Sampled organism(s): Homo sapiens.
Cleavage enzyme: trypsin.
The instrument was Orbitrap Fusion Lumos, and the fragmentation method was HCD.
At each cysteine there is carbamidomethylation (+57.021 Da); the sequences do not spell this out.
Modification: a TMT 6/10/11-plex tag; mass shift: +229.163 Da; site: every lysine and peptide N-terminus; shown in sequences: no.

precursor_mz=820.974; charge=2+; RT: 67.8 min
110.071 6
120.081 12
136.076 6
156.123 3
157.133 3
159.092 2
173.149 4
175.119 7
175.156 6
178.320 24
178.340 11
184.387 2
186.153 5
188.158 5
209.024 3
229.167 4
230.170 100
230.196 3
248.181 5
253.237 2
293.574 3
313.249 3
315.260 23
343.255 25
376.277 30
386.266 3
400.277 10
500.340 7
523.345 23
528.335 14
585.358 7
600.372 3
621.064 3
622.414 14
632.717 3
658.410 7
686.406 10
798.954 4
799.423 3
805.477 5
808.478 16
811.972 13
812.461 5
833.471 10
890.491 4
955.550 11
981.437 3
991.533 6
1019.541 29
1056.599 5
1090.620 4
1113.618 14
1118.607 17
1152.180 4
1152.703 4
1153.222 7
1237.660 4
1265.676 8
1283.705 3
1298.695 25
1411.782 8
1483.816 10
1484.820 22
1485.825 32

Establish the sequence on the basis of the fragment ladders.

The precursor ion (m/z 820.974, charge 2+) has a neutral mass of 1639.933 Da.

With water plus a proton (19.018) as the starting point, the y ladder from the C-terminus reads:
y1 376.277: +357.259 = K(+229.16)
y2 523.345: +147.068 = F
y3 622.414: +99.069 = V
y(n) 808.478: +186.064 = a mass that would fit W, or A + D, or E + G
y(n) 955.550: +147.072 = F
y(n) 1056.599: +101.049 = T
y(n) 1113.618: +57.019 = G
y(n) 1298.695: +185.077 = a mass that would fit A + N, or G + Q
Taking the last y ion from MH+ leaves 342.25 = L/I with the terminal +229.16

From a start of one proton (1.007), the b ions read from the N-terminal end:
b1 343.255: +342.248 = L/I with the terminal +229.16
b2 400.277: +57.022 = G
b3 528.335: +128.058 = Q
b4 585.358: +57.023 = G
b5 686.406: +101.048 = T
b6 833.471: +147.065 = F
b7 890.491: +57.020 = G
b8 1019.541: +129.050 = E
b9 1118.607: +99.066 = V
b10 1265.676: +147.069 = F
Beyond the last b ion, up to the whole peptide (MH+, less water): 357.25 = K(+229.16)

IGQGTFGEVFK matches; calculated mass 1639.934 Da. Telling L from I takes more than these masses.

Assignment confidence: 99%
Annotated peaks: 120.081 (imm. F); 230.170 (tag ion); 315.260 (a1); 343.255 (b1); 376.277 (y1); 400.277 (b2); 500.340 (a3); 523.345 (y2); 528.335 (b3); 585.358 (b4); 622.414 (y3); 658.410 (a5); 686.406 (b5); 805.477 (a6); 808.478 (y5); 811.972 (parent-H2O++); 812.461 (parent-NH3++); 833.471 (b6); 890.491 (b7); 955.550 (y6); 1019.541 (b8); 1056.599 (y7); 1113.618 (y8); 1118.607 (b9); 1265.676 (b10); 1298.695 (y10)